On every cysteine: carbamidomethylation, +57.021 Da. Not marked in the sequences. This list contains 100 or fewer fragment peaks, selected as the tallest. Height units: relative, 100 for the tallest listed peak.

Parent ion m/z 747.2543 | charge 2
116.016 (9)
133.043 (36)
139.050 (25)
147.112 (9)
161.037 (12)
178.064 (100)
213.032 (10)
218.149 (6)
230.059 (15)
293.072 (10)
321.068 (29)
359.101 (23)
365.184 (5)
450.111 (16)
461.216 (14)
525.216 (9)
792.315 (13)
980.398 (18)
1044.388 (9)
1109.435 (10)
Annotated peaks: y1 +K 147.112, y2 +A 218.149, y3 +M[Oxidation] 365.184, y4 +C 525.216, y9 1044.388, b2 +CC 321.068, b3 +E 450.111, y4-64 461.216, y7-64 792.315, y9-64 980.398, y10-64 1109.435, a1 133.043, a2 293.072
Proposed sequence: CCESTSEDCM[Oxidation]AK (confidence 0.99)
PTMs: oxidation on M10; Monoisotopic mass: 1492.4939 Da; Share of listed intensity explained: 49%; Backbone bonds with an ion: 6 of 11; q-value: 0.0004; Source protein: Vitamin D-binding protein (GC, F6T0P6); Protein positions: 279-290; Neutral mass: 1492.494 Da; Stretches of unproven order: S4-D8

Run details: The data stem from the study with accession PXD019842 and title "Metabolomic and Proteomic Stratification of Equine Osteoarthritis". The biological source of the sample is Equus caballus. Experimental condition: material: synovial fluid; extract: ProteoMiner depleted. Digestion enzyme: trypsin. These spectra were measured on Q Exactive.